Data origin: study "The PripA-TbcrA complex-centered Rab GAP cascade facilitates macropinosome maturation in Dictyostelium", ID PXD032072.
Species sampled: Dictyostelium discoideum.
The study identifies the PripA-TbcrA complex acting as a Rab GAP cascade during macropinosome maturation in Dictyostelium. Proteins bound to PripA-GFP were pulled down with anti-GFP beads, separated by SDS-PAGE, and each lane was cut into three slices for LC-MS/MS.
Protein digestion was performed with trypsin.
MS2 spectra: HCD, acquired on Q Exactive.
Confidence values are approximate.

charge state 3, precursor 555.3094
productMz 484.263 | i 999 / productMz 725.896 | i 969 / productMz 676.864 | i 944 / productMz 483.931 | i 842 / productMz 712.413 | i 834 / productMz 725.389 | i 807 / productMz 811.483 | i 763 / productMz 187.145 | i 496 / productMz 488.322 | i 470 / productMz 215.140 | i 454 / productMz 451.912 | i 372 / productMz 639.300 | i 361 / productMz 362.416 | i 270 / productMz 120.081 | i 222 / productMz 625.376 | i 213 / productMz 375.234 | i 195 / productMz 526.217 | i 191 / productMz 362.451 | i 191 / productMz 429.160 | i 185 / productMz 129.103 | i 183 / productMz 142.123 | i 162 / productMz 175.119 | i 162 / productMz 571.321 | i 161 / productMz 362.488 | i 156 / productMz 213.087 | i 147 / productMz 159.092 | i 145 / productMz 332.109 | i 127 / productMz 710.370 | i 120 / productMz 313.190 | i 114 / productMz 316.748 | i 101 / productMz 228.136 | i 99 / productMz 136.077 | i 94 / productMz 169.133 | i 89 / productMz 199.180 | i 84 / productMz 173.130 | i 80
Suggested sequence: LTPPDSEIVSHLTVR, secure
Modified residues: none
Calculated monoisotopic mass: 1662.8941 Da
Precursor error: +7.4 ppm
Intensity explained: 79%
Bond coverage: 8 of 14
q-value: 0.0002
Source protein: Calcium-dependent cell adhesion molecule 1 (cadA, P54657)
Precursor neutral mass: 1662.906 Da
Annotation: 175.119 y1, 187.145 a2, 213.087 internal PD, 215.140 b2, 313.190 y5(2+), 332.109 internal DSE, 375.234 y3, 429.160 internal PDSE, 483.931 y13(3+), 484.263 y13(3+) iso1, 488.322 y4, 526.217 internal PPDSE, 625.376 y5, 639.300 internal PPDSEI, 676.864 y12(2+), 712.413 y6, 725.389 y13(2+), 725.896 y13(2+) iso1, 811.483 y7